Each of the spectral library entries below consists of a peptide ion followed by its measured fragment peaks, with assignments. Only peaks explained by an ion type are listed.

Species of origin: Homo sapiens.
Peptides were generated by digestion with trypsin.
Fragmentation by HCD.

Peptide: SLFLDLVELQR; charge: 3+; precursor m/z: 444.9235
101.071 = 27 Q immonium
102.055 = 136 E immonium
112.088 = 25 R-NH3 immonium
120.081 = 732 F immonium
173.129 = 739 a2
175.119 = 363 y1
183.113 = 28 b2-H2O
201.123 = 338 b2
229.118 = 119 int LD
233.164 = 315 int LF-CO
261.160 = 124 int LF
286.151 = 169 y2-NH3
303.177 = 187 y2
330.182 = 87 b3-H2O
348.191 = 142 b3
376.187 = 358 int FLD
399.235 = 38 y3-NH3
416.262 = 473 y3
443.262 = 34 b4-H2O
461.278 = 35 b4
489.270 = 28 int LFLD
527.293 = 140 y4-H2O
545.304 = 1000 y4
558.291 = 130 b5-H2O
576.303 = 131 b5
644.371 = 182 y5
757.455 = 53 y6
872.485 = 190 y7
Reliability: secure, 99%

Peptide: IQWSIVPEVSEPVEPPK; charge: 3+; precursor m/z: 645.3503
101.072 = 66 Q immonium
102.056 = 141 E immonium
129.103 = 179 y1-H2O
130.087 = 125 y1-NH3
147.113 = 218 y1
159.092 = 112 W immonium
225.124 = 156 b2-NH3
242.151 = 370 b2
244.166 = 204 y2
326.173 = 339 int VPE
333.695 = 163 y6++
341.219 = 1000 y3
452.250 = 96 y4-H2O
470.257 = 71 y4
486.269 = 62 int WSIV
497.247 = 92 b4-H2O
515.261 = 81 b4
542.246 = 90 int PEVSE
604.315 = 175 y11++
610.340 = 108 b5-H2O
611.325 = 86 b5-NH3
666.383 = 486 y6
709.406 = 62 b6-H2O
727.414 = 98 b6
865.436 = 167 y8-NH3
882.459 = 248 y8
981.521 = 101 y9
1110.579 = 52 y10
Reliability: secure, 99%

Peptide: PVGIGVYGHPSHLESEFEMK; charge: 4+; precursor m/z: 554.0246
102.056 = 169 E immonium
104.053 = 122 M immonium
110.072 = 634 H immonium
120.081 = 1000 F immonium
129.103 = 542 y1-H2O
130.087 = 222 y1-NH3
136.076 = 754 Y immonium
143.118 = 406 int GI-CO
147.113 = 335 y1
157.098 = 39 int VG
167.094 = 61 int GH-CO
169.134 = 795 a2
171.113 = 191 int GI
189.087 = 182 int ES-CO
195.088 = 84 int GH
197.129 = 283 b2
215.139 = 104 int LE-CO
217.082 = 178 int ES
228.135 = 226 int GIG
243.135 = 63 int LE
251.149 = 33 int HL
254.150 = 141 b3
277.118 = 38 int EF
278.154 = 235 y2
327.204 = 60 int VGIG
339.239 = 87 a4
358.150 = 102 int YGH
367.235 = 37 b4
389.185 = 32 y3-H2O
407.194 = 35 y3
424.257 = 71 b5
575.263 = 128 y9++
601.310 = 31 b12++
667.311 = 182 y11++
764.347 = 92 y13++
770.335 = 162 y6
845.881 = 135 y14++
899.385 = 110 y7
923.927 = 191 y16++
1333.604 = 111 y11
Reliability: secure, 99%

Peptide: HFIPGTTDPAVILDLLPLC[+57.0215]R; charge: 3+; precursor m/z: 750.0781
110.071 = 66 H immonium
120.081 = 149 F immonium
141.101 = 25 int PA-CO
169.096 = 102 int PA
175.118 = 88 y1
183.148 = 13 int IP-CO
185.165 = 18 int VI-CO
199.071 = 15 int TD-H2O
199.180 = 60 int IL-CO
201.122 = 55 int LD-CO
211.143 = 22 int IP
213.158 = 52 int VI
217.081 = 17 int TD
227.172 = 52 int IL
229.118 = 24 int LD
268.165 = 60 int IPG
284.125 = 16 int DPA
285.133 = 83 b2
318.121 = 48 y2-NH3
335.146 = 18 y2
342.200 = 191 int ILD
371.173 = 56 int PLC[+57.0215]
380.207 = 105 b3-H2O
381.247 = 17 int PAVI
398.216 = 209 b3
426.201 = 29 b8-H2O++
435.212 = 21 b8++
441.267 = 16 int VILD
472.205 = 97 int PGTTD
483.737 = 281 b9++
519.254 = 142 b10++
528.254 = 75 y4-NH3
545.284 = 1000 y4
568.787 = 187 b11++
609.360 = 20 int PAVILD
625.325 = 68 b12++
625.829 = 71 b12++ M+1
658.368 = 268 y5
754.382 = 50 b7
771.450 = 238 y6
869.412 = 253 b8
886.478 = 367 y7
999.561 = 259 y8
1037.500 = 380 b10
1112.644 = 121 y9
1118.559 = 16 b11-H2O
1136.569 = 302 b11
1211.706 = 22 y10
1477.744 = 32 b14
Reliability: secure, 99%